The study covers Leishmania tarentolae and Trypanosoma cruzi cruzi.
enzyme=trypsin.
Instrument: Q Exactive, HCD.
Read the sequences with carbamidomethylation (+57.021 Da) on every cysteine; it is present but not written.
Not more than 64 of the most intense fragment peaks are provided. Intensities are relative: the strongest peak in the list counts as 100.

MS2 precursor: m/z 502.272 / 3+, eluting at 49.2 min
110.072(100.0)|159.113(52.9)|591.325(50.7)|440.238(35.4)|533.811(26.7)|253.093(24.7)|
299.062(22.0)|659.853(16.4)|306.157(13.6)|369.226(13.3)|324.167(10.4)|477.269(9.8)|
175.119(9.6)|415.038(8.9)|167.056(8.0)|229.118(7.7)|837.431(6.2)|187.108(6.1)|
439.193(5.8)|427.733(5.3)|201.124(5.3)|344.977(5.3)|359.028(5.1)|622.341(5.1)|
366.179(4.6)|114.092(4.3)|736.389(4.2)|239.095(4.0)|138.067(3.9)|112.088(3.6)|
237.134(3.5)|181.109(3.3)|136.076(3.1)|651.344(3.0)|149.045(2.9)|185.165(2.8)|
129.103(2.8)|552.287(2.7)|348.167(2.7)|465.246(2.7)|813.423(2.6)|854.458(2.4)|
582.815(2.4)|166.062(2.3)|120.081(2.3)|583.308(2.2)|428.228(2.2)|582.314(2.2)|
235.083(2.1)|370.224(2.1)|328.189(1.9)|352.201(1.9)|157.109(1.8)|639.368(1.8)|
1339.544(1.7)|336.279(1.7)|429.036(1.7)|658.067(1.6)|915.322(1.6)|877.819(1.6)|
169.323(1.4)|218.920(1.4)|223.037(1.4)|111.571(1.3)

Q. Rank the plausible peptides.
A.
1) SVHDLVTNGGRPPR - 0.99

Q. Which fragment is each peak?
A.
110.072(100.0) imm(H)|159.113(52.9) a2|591.325(50.7) y11++|440.238(35.4) y12+++|533.811(26.7) y10++|253.093(24.7) int. HD|
299.062(22.0) ?|659.853(16.4) y12++|306.157(13.6) b3-H2O|369.226(13.3) y3|324.167(10.4) b3|477.269(9.8) y9++|
175.119(9.6) y1|415.038(8.9) ?|167.056(8.0) ?|229.118(7.7) int. DL|837.431(6.2) y8-NH3|187.108(6.1) b2|
439.193(5.8) b4|427.733(5.3) y8++|201.124(5.3) int. VT|344.977(5.3) ?|359.028(5.1) ?|622.341(5.1) y6-NH3|
366.179(4.6) int. HDL|114.092(4.3) ?|736.389(4.2) y7-NH3|239.095(4.0) ?|138.067(3.9) ?|112.088(3.6) imm(R-NH3)|
237.134(3.5) int. VH|181.109(3.3) ?|136.076(3.1) ?|651.344(3.0) b6|149.045(2.9) ?|185.165(2.8) ?|
129.103(2.8) ?|552.287(2.7) ?|348.167(2.7) ?|465.246(2.7) int. VHDL|813.423(2.6) ?|854.458(2.4) y8|
582.815(2.4) y11-NH3++|166.062(2.3) ?|120.081(2.3) ?|583.308(2.2) ?|428.228(2.2) ?|582.314(2.2) y11-H2O++|
235.083(2.1) ?|370.224(2.1) ?|328.189(1.9) int. DLV|352.201(1.9) y3-NH3|157.109(1.8) y1-H2O|639.368(1.8) y6|
1339.544(1.7) ?|336.279(1.7) ?|429.036(1.7) ?|658.067(1.6) ?|915.322(1.6) ?|877.819(1.6) ?|
169.323(1.4) ?|218.920(1.4) ?|223.037(1.4) ?|111.571(1.3) ?